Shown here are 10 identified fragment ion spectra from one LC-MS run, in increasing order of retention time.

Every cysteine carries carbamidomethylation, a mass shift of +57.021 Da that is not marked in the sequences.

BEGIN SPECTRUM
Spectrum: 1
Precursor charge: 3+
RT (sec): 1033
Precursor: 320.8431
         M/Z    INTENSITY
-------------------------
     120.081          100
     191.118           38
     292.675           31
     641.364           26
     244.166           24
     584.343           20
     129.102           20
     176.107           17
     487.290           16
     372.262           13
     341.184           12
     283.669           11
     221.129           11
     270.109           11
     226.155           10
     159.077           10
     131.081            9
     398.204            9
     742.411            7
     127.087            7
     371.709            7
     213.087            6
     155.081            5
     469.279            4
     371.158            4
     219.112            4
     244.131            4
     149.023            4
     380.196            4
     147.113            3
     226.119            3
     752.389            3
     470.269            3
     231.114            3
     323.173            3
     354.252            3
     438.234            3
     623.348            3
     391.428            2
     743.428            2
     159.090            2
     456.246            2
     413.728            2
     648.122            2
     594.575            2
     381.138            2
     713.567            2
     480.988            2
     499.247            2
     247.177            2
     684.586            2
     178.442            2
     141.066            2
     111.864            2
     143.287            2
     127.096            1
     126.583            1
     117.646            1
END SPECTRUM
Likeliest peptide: AFTGPDKPK
Estimated confidence: secure, 99%
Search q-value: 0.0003
Matched peaks: 147.11 y1+, 244.17 y2+, 372.26 y3+, 487.29 y4+, 584.34 y5+, 292.68 y5++, 641.36 y6+, 742.41 y7+, 371.71 y7++, 219.11 b2+, 129.10 y1-H2O+, 226.16 y2-H2O+, 354.25 y3-H2O+, 469.28 y4-H2O+, 283.67 y5-H2O++, 623.35 y6-H2O+, 191.12 a2+, 127.09 int. GP-CO, 131.08 int. TG-CO, 141.07 int. TG-H2O, 155.08 int. GP, 159.08 int. TG, 213.09 int. PD, 244.13 int. DK, 270.11 int. GPD, 341.18 int. PDK, 371.16 int. TGPD, 398.20 int. GPDK, 438.23 int. PDKP, 120.08 immonium F

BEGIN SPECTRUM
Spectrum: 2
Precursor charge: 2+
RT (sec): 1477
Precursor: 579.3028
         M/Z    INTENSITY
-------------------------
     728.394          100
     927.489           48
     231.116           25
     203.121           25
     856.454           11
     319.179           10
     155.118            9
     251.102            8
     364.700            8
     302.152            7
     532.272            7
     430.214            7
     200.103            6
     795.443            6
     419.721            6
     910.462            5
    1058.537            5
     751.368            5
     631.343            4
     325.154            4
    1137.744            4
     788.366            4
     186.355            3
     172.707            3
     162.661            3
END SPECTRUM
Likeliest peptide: VMAQPVIEDR
Estimated confidence: secure, 99%
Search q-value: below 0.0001
Matched peaks: 532.27 y4+, 631.34 y5+, 728.39 y6+, 364.70 y6++, 856.45 y7+, 927.49 y8+, 1058.54 y9+, 231.12 b2+, 302.15 b3+, 430.21 b4+, 419.72 y7-H2O++, 910.46 y8-NH3+, 203.12 a2+, 200.10 int. AQ

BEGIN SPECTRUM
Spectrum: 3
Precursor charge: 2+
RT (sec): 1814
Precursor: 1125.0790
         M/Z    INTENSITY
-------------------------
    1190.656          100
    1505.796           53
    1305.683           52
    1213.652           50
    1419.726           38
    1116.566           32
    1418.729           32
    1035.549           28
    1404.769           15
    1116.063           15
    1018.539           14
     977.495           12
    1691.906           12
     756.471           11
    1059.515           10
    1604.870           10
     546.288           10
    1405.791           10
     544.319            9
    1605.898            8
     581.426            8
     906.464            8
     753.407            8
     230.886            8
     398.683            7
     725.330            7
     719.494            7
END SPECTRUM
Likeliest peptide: VNGESASVTVDPAHEIVQIQR
Estimated confidence: probable, 90%
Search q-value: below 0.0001
Matched peaks: 544.32 y4+, 756.47 y6+, 1190.66 y10+, 1305.68 y11+, 1404.77 y12+, 1505.80 y13+, 753.41 y13++, 1604.87 y14+, 1691.91 y15+, 1018.54 y19++, 1059.52 b11+, 1116.06 parent-H2O++, 1116.57 parent-NH3++

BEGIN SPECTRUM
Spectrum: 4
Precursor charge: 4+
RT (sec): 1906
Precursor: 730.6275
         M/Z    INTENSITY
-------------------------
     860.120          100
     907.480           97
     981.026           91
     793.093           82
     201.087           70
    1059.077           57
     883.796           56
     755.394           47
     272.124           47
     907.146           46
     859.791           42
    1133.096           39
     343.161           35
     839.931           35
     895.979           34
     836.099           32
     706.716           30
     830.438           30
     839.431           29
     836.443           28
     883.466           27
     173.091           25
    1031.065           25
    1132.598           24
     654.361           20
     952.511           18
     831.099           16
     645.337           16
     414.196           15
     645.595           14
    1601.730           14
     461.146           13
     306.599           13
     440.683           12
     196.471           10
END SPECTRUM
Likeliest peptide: AEAAAEIM(+15.99)GVGLLGQHGTIHETEIASVAK
Estimated confidence: probable, 90%
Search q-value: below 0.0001
Matched peaks: 839.43 y16++, 895.98 y17++, 952.51 y18++, 981.03 y19++, 654.36 y19+++, 1059.08 y21++, 1132.60 y22++, 755.39 y22+++, 793.09 y23+++, 836.10 y24+++, 859.79 y25+++, 883.47 y26+++, 907.15 y27+++, 201.09 b2+, 272.12 b3+, 343.16 b4+, 414.20 b5+, 830.44 y16-H2O++, 173.09 a2+, 839.93 y16++ isotope, 860.12 y25+++ isotope, 883.80 y26+++ isotope, 907.48 y27+++ isotope, 1133.10 y22++ isotope

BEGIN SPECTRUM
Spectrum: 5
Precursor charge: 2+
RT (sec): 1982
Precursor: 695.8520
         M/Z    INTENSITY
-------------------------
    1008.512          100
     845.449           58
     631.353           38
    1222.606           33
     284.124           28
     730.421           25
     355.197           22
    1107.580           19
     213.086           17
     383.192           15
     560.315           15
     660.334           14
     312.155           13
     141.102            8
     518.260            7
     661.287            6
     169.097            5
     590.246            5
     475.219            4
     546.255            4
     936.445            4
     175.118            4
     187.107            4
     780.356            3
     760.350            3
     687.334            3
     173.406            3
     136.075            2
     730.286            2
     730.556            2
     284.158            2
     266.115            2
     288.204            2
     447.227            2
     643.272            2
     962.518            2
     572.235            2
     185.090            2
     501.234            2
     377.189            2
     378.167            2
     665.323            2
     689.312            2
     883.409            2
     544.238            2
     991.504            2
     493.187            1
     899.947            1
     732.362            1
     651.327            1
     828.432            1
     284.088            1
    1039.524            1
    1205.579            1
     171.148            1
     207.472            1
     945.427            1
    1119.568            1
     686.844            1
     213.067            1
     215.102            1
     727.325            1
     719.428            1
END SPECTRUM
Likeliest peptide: APDVYDVASNALR
Estimated confidence: secure, 99%
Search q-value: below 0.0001
Matched peaks: 175.12 y1+, 288.20 y2+, 560.32 y5+, 631.35 y6+, 730.42 y7+, 845.45 y8+, 1008.51 y9+, 1107.58 y10+, 1222.61 y11+, 660.33 y12++, 169.10 b2+, 284.12 b3+, 383.19 b4+, 546.26 b5+, 661.29 b6+, 760.35 b7+, 1205.58 y11-NH3+, 651.33 y12-H2O++, 266.12 b3-H2O+, 643.27 b6-H2O+, 141.10 a2+, 355.20 a4+, 518.26 a5+, 732.36 a7+, 686.84 parent-H2O++, 687.33 parent-NH3++, 185.09 int. PD-CO, 187.11 int. DV-CO, 213.09 int. PD, 215.10 int. DV, 312.16 int. PDV, 378.17 int. DVY, 475.22 int. PDVY, 590.25 int. PDVYD, 689.31 int. PDVYDV, 136.08 immonium Y

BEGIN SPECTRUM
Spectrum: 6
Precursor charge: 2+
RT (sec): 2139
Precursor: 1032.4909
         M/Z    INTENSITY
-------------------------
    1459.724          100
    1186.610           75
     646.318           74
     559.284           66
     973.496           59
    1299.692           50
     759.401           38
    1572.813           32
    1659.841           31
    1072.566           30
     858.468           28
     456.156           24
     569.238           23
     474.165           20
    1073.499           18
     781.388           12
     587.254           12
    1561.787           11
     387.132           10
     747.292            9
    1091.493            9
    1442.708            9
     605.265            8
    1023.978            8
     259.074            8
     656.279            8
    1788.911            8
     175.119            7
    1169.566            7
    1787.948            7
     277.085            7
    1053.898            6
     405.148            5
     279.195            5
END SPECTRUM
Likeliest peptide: EM(+15.99)QSLCLNVDVLSPTGER
Estimated confidence: secure, 99%
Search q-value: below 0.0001
Matched peaks: 175.12 y1+, 559.28 y5+, 646.32 y6+, 759.40 y7+, 858.47 y8+, 973.50 y9+, 1072.57 y10+, 1186.61 y11+, 1299.69 y12+, 1459.72 y13+, 1572.81 y14+, 1659.84 y15+, 277.09 b2+, 405.15 b3+, 605.27 b5+, 1091.49 b9+, 1442.71 y13-NH3+, 259.07 b2-H2O+, 387.13 b3-H2O+, 474.17 b4-H2O+, 587.25 b5-H2O+, 1023.98 parent-NH3++

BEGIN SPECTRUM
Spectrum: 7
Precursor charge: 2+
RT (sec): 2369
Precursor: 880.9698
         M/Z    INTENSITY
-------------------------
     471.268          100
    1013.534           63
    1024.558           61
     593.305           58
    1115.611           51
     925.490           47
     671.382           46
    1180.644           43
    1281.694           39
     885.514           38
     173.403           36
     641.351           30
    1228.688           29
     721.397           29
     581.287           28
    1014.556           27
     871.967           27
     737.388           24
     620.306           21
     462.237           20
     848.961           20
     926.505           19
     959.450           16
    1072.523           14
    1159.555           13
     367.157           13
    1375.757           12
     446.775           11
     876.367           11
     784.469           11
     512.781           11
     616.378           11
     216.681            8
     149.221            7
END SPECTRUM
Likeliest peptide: (-17.03)-QPASLTGVVGFKPTYGR
Estimated confidence: probable, 90%
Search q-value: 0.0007
Matched peaks: 593.31 y5+, 721.40 y6+, 925.49 y8+, 1024.56 y9+, 512.78 y9++, 1180.64 y11+, 1281.69 y12+, 641.35 y12++, 367.16 b4+, 581.29 b6+, 737.39 b8+, 462.24 b5-H2O+, 620.31 b7-H2O+, 871.97 parent-H2O++
Further peaks fit a co-eluting peptide: SINAM(+15.99)LTETISIPGAAR, 2+, precursor 880.96. Ions: 471.27 y5+, 671.38 y7+, 784.47 y8+, 885.51 y9+, 1014.56 y10+, 1115.61 y11+, 1228.69 y12+

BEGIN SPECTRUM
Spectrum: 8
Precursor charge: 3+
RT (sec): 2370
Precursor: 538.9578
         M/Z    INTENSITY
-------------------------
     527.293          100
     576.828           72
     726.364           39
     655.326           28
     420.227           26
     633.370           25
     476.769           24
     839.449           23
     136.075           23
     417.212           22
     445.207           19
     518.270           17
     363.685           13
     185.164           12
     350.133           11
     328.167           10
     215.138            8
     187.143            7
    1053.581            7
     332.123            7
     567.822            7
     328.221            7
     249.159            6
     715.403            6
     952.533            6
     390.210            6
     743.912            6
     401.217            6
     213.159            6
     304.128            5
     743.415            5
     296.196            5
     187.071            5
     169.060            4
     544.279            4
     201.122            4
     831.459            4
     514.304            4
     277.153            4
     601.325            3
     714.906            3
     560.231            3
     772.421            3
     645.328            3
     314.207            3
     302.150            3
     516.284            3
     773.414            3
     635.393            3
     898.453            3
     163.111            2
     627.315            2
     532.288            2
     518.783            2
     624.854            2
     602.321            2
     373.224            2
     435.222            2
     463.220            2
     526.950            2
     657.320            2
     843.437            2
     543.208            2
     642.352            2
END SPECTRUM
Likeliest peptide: EGYLVTLLAHQSGAR
Estimated confidence: secure, 99%
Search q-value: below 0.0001
Matched peaks: 390.21 y4+, 518.27 y5+, 655.33 y6+, 328.17 y6++, 726.36 y7+, 363.69 y7++, 839.45 y8+, 420.23 y8++, 952.53 y9+, 476.77 y9++, 1053.58 y10+, 527.29 y10++, 576.83 y11++, 633.37 y12++, 714.91 y13++, 743.42 y14++, 187.07 b2+, 350.13 b3+, 463.22 b4+, 518.78 y10-NH3++, 567.82 y11-H2O++, 624.85 y12-NH3++, 169.06 b2-H2O+, 332.12 b3-H2O+, 445.21 b4-H2O+, 544.28 b5-H2O+, 645.33 b6-H2O+, 435.22 a4+, 185.16 int. LV-CO, 187.14 int. TL-CO, 201.12 int. VT, 213.16 int. LV, 215.14 int. TL, 249.16 int. YL-CO, 277.15 int. YL, 296.20 int. LVT-H2O, 314.21 int. LVT, 328.22 int. TLL, 136.08 immonium Y, 743.91 y14++ isotope

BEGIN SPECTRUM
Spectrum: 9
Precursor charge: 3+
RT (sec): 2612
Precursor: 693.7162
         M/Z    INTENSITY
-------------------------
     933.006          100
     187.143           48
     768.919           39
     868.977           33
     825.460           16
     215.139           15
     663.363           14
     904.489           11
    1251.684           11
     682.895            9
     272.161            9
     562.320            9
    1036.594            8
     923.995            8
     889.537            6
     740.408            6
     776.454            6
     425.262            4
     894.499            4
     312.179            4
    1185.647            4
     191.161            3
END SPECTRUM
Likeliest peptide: TLGASLGDISQFLITHIHR
Estimated confidence: secure, 99%
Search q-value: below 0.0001
Matched peaks: 312.18 y2+, 425.26 y3+, 562.32 y4+, 663.36 y5+, 776.45 y6+, 889.54 y7+, 682.90 y11++, 740.41 y12++, 768.92 y13++, 825.46 y14++, 868.98 y15++, 904.49 y16++, 933.01 y17++, 215.14 b2+, 272.16 b3+, 924.00 y17-H2O++, 187.14 a2+

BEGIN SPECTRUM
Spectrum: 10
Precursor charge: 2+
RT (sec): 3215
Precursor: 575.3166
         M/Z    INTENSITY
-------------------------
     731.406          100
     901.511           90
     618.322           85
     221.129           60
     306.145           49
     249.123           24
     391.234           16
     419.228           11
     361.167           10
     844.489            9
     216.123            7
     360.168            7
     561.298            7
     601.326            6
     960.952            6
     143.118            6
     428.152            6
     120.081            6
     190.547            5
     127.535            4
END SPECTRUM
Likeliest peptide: TFGILGSTTPR
Estimated confidence: secure, 99%
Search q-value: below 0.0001
Matched peaks: 561.30 y5+, 618.32 y6+, 731.41 y7+, 844.49 y8+, 901.51 y9+, 249.12 b2+, 306.15 b3+, 419.23 b4+, 221.13 a2+, 391.23 a4+, 120.08 immonium F

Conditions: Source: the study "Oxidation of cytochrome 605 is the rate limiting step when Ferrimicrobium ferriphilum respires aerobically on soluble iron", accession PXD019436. Sample from Ferrimicrobium acidiphilum DSM 19497. Digestion: trypsin. Peptides were fragmented with HCD and the spectra were recorded on Orbitrap Fusion.